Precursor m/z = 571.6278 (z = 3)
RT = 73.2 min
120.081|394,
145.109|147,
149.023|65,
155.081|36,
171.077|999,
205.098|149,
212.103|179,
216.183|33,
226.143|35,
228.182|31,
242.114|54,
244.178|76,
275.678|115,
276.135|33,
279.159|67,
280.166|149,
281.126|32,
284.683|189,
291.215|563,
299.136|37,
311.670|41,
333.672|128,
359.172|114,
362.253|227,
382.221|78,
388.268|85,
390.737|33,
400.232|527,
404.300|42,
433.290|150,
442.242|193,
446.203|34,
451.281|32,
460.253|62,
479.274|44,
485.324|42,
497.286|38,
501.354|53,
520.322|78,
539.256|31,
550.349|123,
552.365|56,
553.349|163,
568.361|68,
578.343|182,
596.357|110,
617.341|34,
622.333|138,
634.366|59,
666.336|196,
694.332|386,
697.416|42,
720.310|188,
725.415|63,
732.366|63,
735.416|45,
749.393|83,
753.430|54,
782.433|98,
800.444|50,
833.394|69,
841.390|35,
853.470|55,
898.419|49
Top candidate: [+144.1021]-DLS[+79.9663]PTLIDNSAAK[+144.1021] (0.80) / [+144.1021]-DLSPT[+79.9663]LIDNSAAK[+144.1021] (0.15)
The fragments leave the site open.
From protein: CTTNBP2 N-terminal-like protein (CTTNBP2NL, Q9P2B4); Protein positions: 486-498; Organism: Homo sapiens; Precursor neutral mass: 1711.862 Da
Assignments (top candidate):
- whole tag, 145.109
- y1, 291.215
- y2, 362.253
- y3, 433.290
- b3-H3PO4, 442.242
- y8-H2O(2+), 479.274
- y4, 520.322
- y5-NH3, 617.341
- y5, 634.366
- b5-H2O, 720.310
- y6-NH3, 732.366
- y6, 749.393
- b6-H3PO4, 753.430
- b6-H2O, 833.394

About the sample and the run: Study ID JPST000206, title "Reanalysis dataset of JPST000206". The sample is from Homo sapiens. Recorded for this sample: strain: HCT116; material: cells; extract: IMAC phosphopeptide enrichment; itraq mix: metastatic clone (116, 117) and non-metastatic parent clone (114, 115). Enzyme: trypsin. The spectra were recorded on LTQ Orbitrap Velos.